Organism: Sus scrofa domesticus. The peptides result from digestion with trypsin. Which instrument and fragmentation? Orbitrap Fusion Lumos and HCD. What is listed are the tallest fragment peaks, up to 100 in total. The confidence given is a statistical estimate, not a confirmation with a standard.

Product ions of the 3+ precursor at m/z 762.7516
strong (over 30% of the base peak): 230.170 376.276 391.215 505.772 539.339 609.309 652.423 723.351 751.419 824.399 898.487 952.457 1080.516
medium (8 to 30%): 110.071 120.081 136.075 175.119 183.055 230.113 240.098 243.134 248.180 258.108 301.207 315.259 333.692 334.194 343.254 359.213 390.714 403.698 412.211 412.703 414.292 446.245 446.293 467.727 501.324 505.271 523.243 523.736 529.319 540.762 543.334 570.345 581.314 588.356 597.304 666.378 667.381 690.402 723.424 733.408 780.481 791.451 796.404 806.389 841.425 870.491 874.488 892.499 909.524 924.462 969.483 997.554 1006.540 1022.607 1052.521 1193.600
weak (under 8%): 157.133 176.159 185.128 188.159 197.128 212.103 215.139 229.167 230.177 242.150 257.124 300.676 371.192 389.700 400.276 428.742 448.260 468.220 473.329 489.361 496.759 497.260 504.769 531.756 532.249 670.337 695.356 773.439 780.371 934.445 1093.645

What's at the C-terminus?
Lysine, i.e. K.

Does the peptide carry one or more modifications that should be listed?
Yes, it has a TMT 6/10/11-plex tag on the N-terminus and a TMT 6/10/11-plex tag on K15.

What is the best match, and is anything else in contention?
[+229.1629]-ESYNTQQLALEQLYK[+229.1629] - secure, 99%

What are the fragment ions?
mz,ion
230.170,whole tag
539.339,y2
376.276,y1
723.351,b4
952.457,b6
609.309,b3
824.399,b5
652.423,y3
1080.516,b7
136.075,Imm-Y
446.245,b2
780.481,y4
909.524,y5
806.389,b5-H2O
359.213,b1
924.462,a6
796.404,a5
1193.600,b8
892.499,y5-NH3
1022.607,y6
1052.521,a7
581.314,a3
695.356,a4
773.439,y11-H2O 2+
934.445,b6-H2O
371.192,int(LEQ)
1093.645,y7

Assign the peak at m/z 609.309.
The annotation at m/z 609.309 is b3, which stands for the first 3 residues (ESY), charge 1+.

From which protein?
Intersectin 2 (A0A8D1IB02), residues 653 to 667; number of other genes with the same peptide: 17.

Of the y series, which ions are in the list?
y1, y2, y3, y4, y5, y6 and y7.